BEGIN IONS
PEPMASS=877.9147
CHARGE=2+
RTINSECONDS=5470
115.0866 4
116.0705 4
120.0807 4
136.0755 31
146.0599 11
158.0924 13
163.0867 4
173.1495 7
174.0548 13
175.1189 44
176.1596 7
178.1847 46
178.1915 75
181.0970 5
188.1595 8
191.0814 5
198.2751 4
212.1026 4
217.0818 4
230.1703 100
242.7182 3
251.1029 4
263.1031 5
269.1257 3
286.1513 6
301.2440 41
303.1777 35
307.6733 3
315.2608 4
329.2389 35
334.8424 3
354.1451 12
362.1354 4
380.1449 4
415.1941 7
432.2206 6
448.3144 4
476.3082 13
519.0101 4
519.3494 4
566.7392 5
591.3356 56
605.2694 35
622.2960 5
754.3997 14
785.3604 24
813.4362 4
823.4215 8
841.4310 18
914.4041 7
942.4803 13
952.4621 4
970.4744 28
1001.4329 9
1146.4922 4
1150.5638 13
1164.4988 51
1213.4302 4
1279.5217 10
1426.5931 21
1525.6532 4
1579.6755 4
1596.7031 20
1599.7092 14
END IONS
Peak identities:
- intact tag, 230.1703
- b3, 591.3356
- y9, 1164.4988
- y1, 175.1189
- a1, 301.2440
- y5-17, 605.2694
- y3, 303.1777
- b1, 329.2389
- Y immonium, 136.0755
- b6, 970.4744
- y6, 785.3604
- y11, 1426.5931
- b5, 841.4310
- b4, 754.3997
- b2, 476.3082
- y1-17, 158.0924
- a6, 942.4803
- YW[+3.9949] internal, 354.1451
- y10, 1279.5217
- y8, 1001.4329
- b5-18, 823.4215
- y7, 914.4041
- y4-17, 415.1941
- y4, 432.2206
- y3-17, 286.1513
- FD internal, 263.1031
- y5, 622.2960
- YSE internal, 380.1449
- b6-18, 952.4621
- YSE-18 internal, 362.1354
- y9-18, 1146.4922
- F immonium, 120.0807
- a5, 813.4362
- a2, 448.3144
- SE internal, 217.0818
- YS internal, 251.1029
Candidates, best first:
  [+229.1629]-VFDYSEYW[+3.9949]EGAR (90%)
Elemental formula: C78[13C]4H112N17[15N]O25
Error: -0.1 ppm
Explained intensity: 70%
Bonds covered: 10 of 11
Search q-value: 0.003
From protein: Pyruvate carboxylase, mitochondrial (PC, P11498)

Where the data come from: The sample comes from Homo sapiens. Proteolysis was carried out with trypsin. Mass spectrometer: Q Exactive. Fragmentation method: HCD.